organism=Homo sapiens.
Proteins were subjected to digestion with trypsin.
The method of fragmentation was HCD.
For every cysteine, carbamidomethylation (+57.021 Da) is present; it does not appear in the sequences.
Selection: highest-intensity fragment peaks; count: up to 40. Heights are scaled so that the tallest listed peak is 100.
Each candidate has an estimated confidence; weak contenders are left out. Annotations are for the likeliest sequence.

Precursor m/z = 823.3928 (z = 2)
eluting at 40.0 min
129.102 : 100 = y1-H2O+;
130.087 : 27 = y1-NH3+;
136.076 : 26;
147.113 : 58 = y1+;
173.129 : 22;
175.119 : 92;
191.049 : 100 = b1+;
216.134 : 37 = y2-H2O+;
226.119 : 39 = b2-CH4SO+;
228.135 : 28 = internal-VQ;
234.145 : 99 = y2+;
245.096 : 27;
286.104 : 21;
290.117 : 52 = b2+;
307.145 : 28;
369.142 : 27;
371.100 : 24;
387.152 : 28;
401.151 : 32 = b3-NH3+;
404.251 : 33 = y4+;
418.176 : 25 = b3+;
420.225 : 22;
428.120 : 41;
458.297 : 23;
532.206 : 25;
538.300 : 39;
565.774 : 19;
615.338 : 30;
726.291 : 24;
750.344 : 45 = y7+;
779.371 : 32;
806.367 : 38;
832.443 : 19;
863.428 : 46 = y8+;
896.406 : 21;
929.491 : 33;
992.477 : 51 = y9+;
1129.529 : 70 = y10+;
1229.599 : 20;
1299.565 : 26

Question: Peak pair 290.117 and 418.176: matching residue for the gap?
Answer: Observed 128.059, residue mass 128.059, matched to glutamine (Q).

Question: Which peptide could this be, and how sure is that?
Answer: [Carbamyl]-M[Oxidation]VQVHELGCEGISK
Match confidence: fairly high

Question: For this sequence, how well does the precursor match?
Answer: Referenced to the computed m/z of 823.3873, the error is +6.7 ppm.

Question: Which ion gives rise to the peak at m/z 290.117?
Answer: Identity of m/z 290.117: b2+ - the first 2 residues (MV), charge 1+.

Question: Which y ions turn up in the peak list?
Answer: y1, y2, y4, y7, y8, y9 and y10.

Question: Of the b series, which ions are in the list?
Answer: b1, b2 and b3.